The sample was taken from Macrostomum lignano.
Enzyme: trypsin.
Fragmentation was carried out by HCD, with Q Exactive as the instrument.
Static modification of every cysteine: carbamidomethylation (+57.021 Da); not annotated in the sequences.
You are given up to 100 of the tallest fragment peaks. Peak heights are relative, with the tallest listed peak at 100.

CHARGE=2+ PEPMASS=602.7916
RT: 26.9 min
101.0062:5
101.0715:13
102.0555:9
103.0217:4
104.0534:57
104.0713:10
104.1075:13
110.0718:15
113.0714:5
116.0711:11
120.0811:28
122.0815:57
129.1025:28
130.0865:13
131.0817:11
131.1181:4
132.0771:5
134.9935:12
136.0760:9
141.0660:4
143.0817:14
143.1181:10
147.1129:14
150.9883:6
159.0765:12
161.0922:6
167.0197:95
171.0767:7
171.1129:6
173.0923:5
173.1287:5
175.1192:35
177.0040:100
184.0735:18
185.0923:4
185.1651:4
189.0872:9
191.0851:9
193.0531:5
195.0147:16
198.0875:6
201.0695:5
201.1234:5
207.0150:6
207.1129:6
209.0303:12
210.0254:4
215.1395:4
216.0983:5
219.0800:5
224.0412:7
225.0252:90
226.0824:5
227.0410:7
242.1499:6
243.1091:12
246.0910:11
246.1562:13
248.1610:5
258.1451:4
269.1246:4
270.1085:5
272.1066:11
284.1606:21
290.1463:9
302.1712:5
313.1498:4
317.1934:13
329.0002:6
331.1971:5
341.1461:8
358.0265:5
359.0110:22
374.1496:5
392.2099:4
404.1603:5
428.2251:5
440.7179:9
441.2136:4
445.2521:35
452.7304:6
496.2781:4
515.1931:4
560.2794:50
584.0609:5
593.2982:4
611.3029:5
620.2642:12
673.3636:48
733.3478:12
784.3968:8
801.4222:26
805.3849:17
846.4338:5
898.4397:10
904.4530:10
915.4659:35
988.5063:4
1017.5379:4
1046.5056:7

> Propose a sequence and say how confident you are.
ASMNQLDQAAR
Assignment confidence: confident, 99%

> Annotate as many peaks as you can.
101.07 immonium Q | 104.05 immonium M | 131.08 a2 | 141.07 b2-18 | 159.08 b2 | 175.12 y1 | 246.16 y2 | 272.11 b3-18 | 317.19 y3 | 374.15 MNQ internal | 392.21 y7-18^2 | 404.16 b4 | 428.23 y4-17 | 445.25 y4 | 515.19 b5-17 | 560.28 y5 | 673.36 y6 | 784.40 y7-17 | 801.42 y7 | 898.44 y8-17 | 915.47 y8 | 1046.51 y9
Apparently also in the isolation window: STLVGHDTFTK (2+), giving 147.11 y1 | 189.09 b2 | 248.16 y2 | 302.17 b3 | 496.28 y4 | 611.30 y5 | 805.38 y7 | 904.45 y8 | 1017.54 y9